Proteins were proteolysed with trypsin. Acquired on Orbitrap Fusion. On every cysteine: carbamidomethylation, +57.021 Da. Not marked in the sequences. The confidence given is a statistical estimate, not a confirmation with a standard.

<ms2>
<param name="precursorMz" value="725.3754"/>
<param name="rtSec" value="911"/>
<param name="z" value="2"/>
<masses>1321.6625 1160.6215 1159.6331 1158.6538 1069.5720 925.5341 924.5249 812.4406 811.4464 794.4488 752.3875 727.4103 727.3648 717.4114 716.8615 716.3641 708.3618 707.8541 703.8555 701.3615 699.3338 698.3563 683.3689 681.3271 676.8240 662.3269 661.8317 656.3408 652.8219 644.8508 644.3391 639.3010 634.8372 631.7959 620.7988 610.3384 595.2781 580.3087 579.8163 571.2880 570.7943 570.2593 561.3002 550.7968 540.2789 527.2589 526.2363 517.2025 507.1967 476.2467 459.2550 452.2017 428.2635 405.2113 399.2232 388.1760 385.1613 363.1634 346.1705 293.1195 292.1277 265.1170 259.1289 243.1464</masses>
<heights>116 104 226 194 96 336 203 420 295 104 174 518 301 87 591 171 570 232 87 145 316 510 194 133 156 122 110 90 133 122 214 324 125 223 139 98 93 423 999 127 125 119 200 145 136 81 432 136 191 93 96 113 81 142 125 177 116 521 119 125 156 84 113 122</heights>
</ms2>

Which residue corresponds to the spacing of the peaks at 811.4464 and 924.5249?
The residue matching the gap of 113.0785 is leucine or isoleucine (L/I), residue mass 113.0841.

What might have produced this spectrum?
  YQAYIIHREEK (prob. 99%)

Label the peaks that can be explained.
  561.30 y4
  698.36 y5
  811.45 y6
  924.52 y7
  579.82 y9++
  292.13 b2
  363.16 b3
  526.24 b4
  639.30 b5
  752.39 b6
  259.13 y2-NH3
  388.18 y3-NH3
  681.33 y5-NH3
  1069.57 y8-H2O
  634.84 y10-H2O++
  716.36 precursor-H2O++
  716.86 precursor-NH3++
  476.25 QAYI internal

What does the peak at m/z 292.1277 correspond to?
m/z 292.1277, ion b2, the first 2 residues (YQ), charge 1+.

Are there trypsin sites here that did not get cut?
The missed-cleavage count is 1, with no cut after R8.

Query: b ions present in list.
b2, b3, b4, b5 and b6.